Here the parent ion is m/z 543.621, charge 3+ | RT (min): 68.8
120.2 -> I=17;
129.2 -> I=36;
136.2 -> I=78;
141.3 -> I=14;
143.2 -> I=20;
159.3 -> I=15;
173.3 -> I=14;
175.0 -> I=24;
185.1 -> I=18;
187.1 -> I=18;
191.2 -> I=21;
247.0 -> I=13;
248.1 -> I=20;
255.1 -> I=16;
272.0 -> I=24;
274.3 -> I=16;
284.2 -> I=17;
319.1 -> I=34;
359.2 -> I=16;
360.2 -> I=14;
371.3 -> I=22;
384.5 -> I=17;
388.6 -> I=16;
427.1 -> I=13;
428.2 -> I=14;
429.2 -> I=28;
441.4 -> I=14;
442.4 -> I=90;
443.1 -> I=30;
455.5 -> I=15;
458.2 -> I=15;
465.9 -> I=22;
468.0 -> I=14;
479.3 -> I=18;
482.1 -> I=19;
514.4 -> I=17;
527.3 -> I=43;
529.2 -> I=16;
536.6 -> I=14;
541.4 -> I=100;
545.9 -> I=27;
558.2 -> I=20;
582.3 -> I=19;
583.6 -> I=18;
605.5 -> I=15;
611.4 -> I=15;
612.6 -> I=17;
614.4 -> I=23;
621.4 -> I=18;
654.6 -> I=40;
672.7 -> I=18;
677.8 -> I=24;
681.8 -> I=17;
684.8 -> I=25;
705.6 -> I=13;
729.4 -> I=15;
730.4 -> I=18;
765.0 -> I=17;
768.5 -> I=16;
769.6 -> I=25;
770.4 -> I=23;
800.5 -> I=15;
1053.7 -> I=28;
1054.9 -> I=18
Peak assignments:
mz,ion
159.3,b2
175.0,y1
359.2,b4
371.3,y3
384.5,y7^2+
428.2,b5-H2O
442.4,y4
541.4,y5
614.4,b7-H2O
654.6,y6
Proposed peptide: SAVTSGEDDLLVAVPR 0.99
Formula: C69H117N19O26
Explained intensity: 25%
Backbone bonds with an ion: 8 of 15
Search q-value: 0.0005
Measured neutral mass: 1627.841 Da
Order not fixed by the main ion series: S1-A2, V3-T4, S5-D9, V14-P15

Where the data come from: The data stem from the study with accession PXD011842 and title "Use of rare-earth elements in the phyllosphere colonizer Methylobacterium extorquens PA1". Material from Methylorubrum extorquens PA1 was analysed. Cells lysed in 8 M urea by sonication, reduced with TCEP, alkylated with iodoacetamide, trypsin-digested, C18-desalted; nanoLC on a 50 cm EASY-Spray C18 column, Orbitrap Fusion DDA top-speed with HCD and ion-trap MS2. Recorded for this sample: strain: PA1; material: bacterial cells. For digestion, trypsin was used. Spectra were acquired by HCD fragmentation; the instrument was Orbitrap Fusion. Expect fragment mass errors of up to 0.5 m/z.